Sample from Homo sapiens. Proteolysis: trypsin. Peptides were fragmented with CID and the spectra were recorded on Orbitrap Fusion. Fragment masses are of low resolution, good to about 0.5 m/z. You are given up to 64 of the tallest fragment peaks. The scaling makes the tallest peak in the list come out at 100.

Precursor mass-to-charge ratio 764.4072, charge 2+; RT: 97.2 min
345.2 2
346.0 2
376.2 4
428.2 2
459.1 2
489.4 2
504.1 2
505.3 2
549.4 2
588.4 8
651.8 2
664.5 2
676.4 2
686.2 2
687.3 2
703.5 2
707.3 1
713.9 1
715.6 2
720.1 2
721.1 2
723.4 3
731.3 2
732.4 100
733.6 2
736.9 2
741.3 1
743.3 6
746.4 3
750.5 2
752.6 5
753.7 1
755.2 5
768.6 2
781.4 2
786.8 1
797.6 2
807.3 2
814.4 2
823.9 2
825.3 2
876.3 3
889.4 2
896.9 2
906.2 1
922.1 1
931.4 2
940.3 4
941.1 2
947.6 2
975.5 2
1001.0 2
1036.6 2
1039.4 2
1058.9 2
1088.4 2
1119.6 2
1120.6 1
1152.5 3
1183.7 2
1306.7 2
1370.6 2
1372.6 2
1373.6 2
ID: [TMT6plex]-DM[Oxidation]FGEDVLK[TMT6plex] 0.90
Elemental formula: C62[13C]8H112N12[15N]2O21S | Calculated mass: 1526.8056 Da | Mass error: -3.8 ppm | Matched intensity: 13% | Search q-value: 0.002 | Protein: GTPase IMAP family member 1 (GIMAP1, Q8WWP7) | Protein positions: 137-145 | Observed mass: 1526.800 Da
What each peak is:
345.2 2 b1
346.0 2 none
376.2 4 y1
428.2 2 none
459.1 2 none
489.4 2 y2
504.1 2 none
505.3 2 none
549.4 2 none
588.4 8 y3
651.8 2 none
664.5 2 none
676.4 2 none
686.2 2 none
687.3 2 none
703.5 2 y4
707.3 1 none
713.9 1 none
715.6 2 none
720.1 2 none
721.1 2 none
723.4 3 none
731.3 2 none
732.4 100 none
733.6 2 none
736.9 2 none
741.3 1 none
743.3 6 none
746.4 3 none
750.5 2 none
752.6 5 none
753.7 1 none
755.2 5 none
768.6 2 none
781.4 2 none
786.8 1 none
797.6 2 none
807.3 2 none
814.4 2 none
823.9 2 none
825.3 2 none
876.3 3 none
889.4 2 y6
896.9 2 none
906.2 1 none
922.1 1 none
931.4 2 none
940.3 4 b6
941.1 2 none
947.6 2 none
975.5 2 none
1001.0 2 none
1036.6 2 none
1039.4 2 b7
1058.9 2 none
1088.4 2 none
1119.6 2 none
1120.6 1 none
1152.5 3 b8
1183.7 2 y8
1306.7 2 none
1370.6 2 none
1372.6 2 none
1373.6 2 none